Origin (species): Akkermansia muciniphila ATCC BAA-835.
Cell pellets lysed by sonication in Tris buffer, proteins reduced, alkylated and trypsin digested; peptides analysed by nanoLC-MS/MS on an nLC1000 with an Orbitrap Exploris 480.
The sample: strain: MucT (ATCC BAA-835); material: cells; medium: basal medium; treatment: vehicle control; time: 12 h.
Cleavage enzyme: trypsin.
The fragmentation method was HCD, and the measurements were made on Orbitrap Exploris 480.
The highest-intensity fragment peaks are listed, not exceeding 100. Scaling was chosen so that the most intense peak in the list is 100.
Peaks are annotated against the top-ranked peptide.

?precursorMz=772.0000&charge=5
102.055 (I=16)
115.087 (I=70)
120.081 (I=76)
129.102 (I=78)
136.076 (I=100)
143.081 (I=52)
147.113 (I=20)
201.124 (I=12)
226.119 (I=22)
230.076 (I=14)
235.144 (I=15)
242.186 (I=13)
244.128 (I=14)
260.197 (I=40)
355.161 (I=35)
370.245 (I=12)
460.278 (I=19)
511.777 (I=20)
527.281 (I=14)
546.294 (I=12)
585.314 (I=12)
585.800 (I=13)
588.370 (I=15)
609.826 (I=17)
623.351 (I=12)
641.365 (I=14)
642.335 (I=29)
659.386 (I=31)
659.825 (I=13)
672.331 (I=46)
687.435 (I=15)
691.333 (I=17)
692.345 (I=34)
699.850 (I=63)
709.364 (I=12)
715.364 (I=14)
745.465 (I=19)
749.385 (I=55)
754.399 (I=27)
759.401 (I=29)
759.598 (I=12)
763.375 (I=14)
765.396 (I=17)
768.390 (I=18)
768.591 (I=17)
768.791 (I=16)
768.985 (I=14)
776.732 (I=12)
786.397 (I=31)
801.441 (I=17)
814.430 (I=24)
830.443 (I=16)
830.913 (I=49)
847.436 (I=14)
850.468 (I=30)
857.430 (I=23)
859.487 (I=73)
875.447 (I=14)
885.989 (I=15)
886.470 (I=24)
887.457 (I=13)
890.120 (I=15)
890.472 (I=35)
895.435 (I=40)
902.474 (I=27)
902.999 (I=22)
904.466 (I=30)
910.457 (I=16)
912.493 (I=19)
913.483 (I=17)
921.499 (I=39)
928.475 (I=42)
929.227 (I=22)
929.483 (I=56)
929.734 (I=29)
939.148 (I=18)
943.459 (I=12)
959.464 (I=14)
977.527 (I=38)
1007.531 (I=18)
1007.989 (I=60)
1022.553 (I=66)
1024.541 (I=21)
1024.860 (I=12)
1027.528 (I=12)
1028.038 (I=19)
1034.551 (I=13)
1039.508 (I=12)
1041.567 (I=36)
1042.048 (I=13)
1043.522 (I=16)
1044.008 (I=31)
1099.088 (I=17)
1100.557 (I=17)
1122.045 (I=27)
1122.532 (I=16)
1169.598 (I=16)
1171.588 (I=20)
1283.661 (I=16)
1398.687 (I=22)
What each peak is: imm(Y) = 136.076, y1-18 = 129.102, imm(F) = 120.081, y8 = 859.487, a2 = 115.087, y9 = 1022.553, y12^2 = 699.850, y17^2 = 1007.989, y13^2 = 749.385, b2 = 143.081, y14^2 = 830.913, y17^3 = 672.331, b10 = 928.475, y2 = 260.197, y15^2 = 895.435, b18^2 = 921.499, b11 = 1041.567, PQE internal = 355.161, b8 = 786.397, y11^2 = 642.335, b9 = 857.430, y12 = 1398.687, b3-18 = 226.119, b11-17 = 1024.541, y1 = 147.113, y9^2 = 511.777, y4 = 460.278, b18-18^2 = 912.493, precursor-18^5 = 768.390, y24^3 = 939.148, y12-17^2 = 691.333, precursor-17^5 = 768.591, b15^2 = 765.396, precursor-17^5 13C = 768.791, y18^2 = 1043.522, b10-18 = 910.457, y11 = 1283.661, imm(E) = 102.055, y5 = 588.370, y6 = 687.435, y23^3 = 890.120, b17^2 = 885.989, DN internal = 230.076, y16^2 = 959.464, precursor-17^5 13C2 = 768.985, b3 = 244.128, b12-18^2 = 585.800, y2-18 = 242.186, y10^2 = 585.314, AKVA internal = 370.245
Proposed sequence: AATDEAKVAALM[Oxidation]EVLKLAPQEYVDNFYGDVKAEIK (confident)
Chemical formula: C173H275N41O56S
Precursor error: -0.4 ppm
Share of listed intensity explained: 61%
Backbone bonds with an ion: 24 of 34
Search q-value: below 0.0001
Residues whose order the peaks leave open: D4-V8, E13-L15, K16-L17, G28-D29, A32-E33